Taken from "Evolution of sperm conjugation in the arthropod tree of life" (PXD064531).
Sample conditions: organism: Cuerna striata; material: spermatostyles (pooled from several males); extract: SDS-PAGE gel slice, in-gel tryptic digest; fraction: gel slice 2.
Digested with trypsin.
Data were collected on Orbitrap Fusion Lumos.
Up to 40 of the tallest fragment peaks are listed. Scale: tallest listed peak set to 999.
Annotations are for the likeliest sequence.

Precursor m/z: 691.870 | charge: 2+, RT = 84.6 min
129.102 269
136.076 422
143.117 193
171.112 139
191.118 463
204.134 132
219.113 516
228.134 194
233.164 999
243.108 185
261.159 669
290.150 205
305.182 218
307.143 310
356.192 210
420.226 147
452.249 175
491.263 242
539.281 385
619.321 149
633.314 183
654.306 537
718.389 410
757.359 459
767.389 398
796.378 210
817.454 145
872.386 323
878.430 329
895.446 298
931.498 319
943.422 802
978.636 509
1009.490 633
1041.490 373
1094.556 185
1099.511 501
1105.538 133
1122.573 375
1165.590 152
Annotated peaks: 204.13 -> y2 +GK | 305.18 -> y3 +T | 452.25 -> y4 +F | 539.28 -> y5 +S | 654.31 -> y6 +D | 767.39 -> y7 +I | 895.45 -> y8 +Q | 1009.49 -> y9 +N | 1122.57 -> y10 +I | 261.16 -> b2 +IF | 931.50 -> b8 | 129.10 -> y1-H2O | 878.43 -> y8-NH3 | 1105.54 -> y10-NH3 | 233.16 -> a2 | 228.13 -> IN internal | 243.11 -> NQ internal | 356.19 -> INQ internal
Sequence: IFINQIDSFTGK 99%
PTMs: none | Molecular formula: C64H99N15O19 | Explained intensity: 48% | Cleavages seen: 9 of 11 | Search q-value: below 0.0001 | Measured neutral mass: 1381.725 Da | Order not fixed by the main ion series: I1-F2, G11-K12
Likely co-fragmented peptide: AFAYNVVQALC(+57.02)K [z=2] - 219.11 -> b2 | 290.15 -> b3 | 307.14 -> y2 | 420.23 -> y3 | 491.26 -> y4 | 619.32 -> y5 | 718.39 -> y6 | 817.45 -> y7